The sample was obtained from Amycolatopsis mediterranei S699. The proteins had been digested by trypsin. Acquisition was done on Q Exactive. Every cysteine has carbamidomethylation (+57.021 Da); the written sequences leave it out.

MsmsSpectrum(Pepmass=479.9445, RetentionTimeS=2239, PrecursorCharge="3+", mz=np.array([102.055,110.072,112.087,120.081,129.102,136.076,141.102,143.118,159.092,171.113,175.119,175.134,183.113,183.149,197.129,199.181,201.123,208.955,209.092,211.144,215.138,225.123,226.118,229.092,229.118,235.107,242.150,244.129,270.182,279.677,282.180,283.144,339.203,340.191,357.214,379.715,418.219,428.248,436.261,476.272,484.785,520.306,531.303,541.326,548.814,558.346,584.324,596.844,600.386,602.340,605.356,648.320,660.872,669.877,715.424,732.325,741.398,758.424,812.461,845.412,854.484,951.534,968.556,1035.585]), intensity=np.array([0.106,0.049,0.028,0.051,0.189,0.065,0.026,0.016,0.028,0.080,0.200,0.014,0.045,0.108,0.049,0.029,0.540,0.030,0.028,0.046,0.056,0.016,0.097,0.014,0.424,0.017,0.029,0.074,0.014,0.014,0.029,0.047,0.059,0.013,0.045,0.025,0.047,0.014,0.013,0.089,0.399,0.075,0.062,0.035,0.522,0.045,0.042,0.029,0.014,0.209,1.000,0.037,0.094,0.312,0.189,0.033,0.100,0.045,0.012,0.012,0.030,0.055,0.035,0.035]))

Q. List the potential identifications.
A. VELGAPIAENIRR, 0.99

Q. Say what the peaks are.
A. {"imm E": 102.06, "imm R-NH3": 112.09, "internal LG-CO": 143.12, "internal LG": 171.11, "y1": 175.12, "internal PI-CO": 183.15, "a2": 201.12, "internal PI": 211.14, "internal GAP": 226.12, "b2": 229.12, "internal LGA": 242.15, "y4++": 279.68, "internal API": 282.18, "internal LGAP": 339.20, "y6++": 379.72, "y7++": 436.26, "y8-NH3++": 476.27, "y8++": 484.79, "y9++": 520.31, "y10++": 548.81, "y4": 558.35, "y11-NH3++": 596.84, "y11++": 605.36, "y12-H2O++": 660.87, "y12++": 669.88, "y6-NH3": 741.40, "y6": 758.42, "y7-NH3": 854.48, "y8-NH3": 951.53, "y8": 968.56}
Likely also present: DKLALWGR [z=2] - b2 244.13, b3 357.21, y3 418.22, b4 428.25, y4 531.30, y5 602.34, y6 715.42